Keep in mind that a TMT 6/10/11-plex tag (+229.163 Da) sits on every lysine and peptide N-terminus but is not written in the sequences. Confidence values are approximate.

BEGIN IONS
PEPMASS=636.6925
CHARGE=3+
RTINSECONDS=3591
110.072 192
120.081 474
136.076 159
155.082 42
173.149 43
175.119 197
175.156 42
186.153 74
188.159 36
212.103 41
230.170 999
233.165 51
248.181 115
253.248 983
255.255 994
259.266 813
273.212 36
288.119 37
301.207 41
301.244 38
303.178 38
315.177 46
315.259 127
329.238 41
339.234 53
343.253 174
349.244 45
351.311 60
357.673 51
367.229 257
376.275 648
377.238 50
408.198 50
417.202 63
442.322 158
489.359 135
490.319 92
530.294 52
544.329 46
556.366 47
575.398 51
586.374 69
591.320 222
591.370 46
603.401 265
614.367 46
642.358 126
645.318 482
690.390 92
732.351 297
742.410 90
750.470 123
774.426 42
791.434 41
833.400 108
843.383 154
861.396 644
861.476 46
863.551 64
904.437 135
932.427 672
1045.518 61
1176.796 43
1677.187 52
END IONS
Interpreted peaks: Imm-H (110.072) | Imm-F (120.081) | Imm-Y (136.076) | whole tag (230.170) | internal SEA (288.119) | a1 (339.234) | b4-H2O++ (357.673) | b1 (367.229) | y1 (376.275) | y2 (489.359) | b2 (530.294) | y3-NH3 (586.374) | y3 (603.401) | b3 (645.318) | b4 (732.351) | y4 (750.470) | a5 (833.400) | b5-H2O (843.383) | b5 (861.396) | y5 (863.551) | a6 (904.437) | b6 (932.427) | b7 (1045.518)
Proposed sequence: HYDSEAILFNIK (confidence 0.99)
Monoisotopic mass: 1907.0558 Da | Precursor mass error: -0.1 ppm | Bond coverage: 11 of 11 | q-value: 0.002 | Protein: p54 protein (p54, O49927) | Taxon: Pisum sativum | Observed mass: 1907.056 Da | Specificity: one end was not made by the enzyme | Stretches of unproven order: none

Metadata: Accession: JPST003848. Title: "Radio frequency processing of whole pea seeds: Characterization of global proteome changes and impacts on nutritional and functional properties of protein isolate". Origin (species): Lathyrus oleraceus subsp. oleraceus. Sample conditions: material: seed protein isolate. Proteins were cut into peptides with trypsin. The instrument in this experiment was Q Exactive.